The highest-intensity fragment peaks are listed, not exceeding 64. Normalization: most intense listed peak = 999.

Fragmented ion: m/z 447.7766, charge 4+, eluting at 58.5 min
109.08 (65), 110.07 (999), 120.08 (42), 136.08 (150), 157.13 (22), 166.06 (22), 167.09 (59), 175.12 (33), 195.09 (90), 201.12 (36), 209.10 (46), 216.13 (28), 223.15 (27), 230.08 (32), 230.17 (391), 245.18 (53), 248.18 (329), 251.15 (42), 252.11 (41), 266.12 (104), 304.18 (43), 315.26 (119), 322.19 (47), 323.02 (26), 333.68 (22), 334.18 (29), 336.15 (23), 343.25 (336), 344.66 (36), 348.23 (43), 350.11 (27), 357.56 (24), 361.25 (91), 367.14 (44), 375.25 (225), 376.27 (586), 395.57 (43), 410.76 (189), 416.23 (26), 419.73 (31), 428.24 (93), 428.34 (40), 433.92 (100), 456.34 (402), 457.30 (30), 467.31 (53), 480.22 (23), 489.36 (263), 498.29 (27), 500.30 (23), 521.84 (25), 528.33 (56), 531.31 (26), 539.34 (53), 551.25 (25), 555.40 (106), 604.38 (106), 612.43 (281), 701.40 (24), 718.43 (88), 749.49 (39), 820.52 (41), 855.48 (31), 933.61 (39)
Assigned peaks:
376.27	y1 +K[TMT6plex]
489.36	y2 +L
245.18	y2++
604.38	y3 +D
718.43	y4 +N
855.48	y5 +H
428.24	y5++
343.25	b1 +[TMT6plex]-I
456.34	b2 +L
555.40	b3 +V
612.43	b4 +G
749.49	b5 +H
375.25	b5++
820.52	b6 +A
410.76	b6++
933.61	b7 +L
467.31	b7++
357.56	b8+++ +H
395.57	b9+++ +N
433.92	b10+++ +D
701.40	y4-NH3
419.73	y5-NH3++
315.26	a1
428.34	a2
167.09	GH-CO internal
195.09	GH internal
209.10	HA internal
223.15	LH-CO internal
230.08	ND internal
251.15	LH internal
252.11	HN internal
266.12	GHA internal
322.19	HAL internal
367.14	HND internal
480.22	LHND internal
110.07	imm. H
230.17	tag ion
Ranking:
#1 [TMT6plex]-ILVGHALHNDLK[TMT6plex] (prob. 99%)
Modified residues: a TMT 6/10/11-plex tag on the N-terminus and a TMT 6/10/11-plex tag on K12; Elemental formula: C76[13C]8H140N20[15N]2O20; Precursor error: -2.8 ppm; Share of listed intensity explained: 79%; From protein: RNA exonuclease 4 (Rexo4, Q6PAQ4); Location: 332-343; Protein's organism: Mus musculus; Order taken from the database: none

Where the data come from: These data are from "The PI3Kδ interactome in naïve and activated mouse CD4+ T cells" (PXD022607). The sample under study is from Mus musculus. Conditions of this sample: material: CD4+ T cell blasts; extract: streptavidin affinity purification; mixed: p110δ-AviTag vs control pull-down, unstimulated vs TCR-stimulated. Proteins were proteolysed with trypsin. Instrument used: Q Exactive Plus. Fragmentation used: HCD.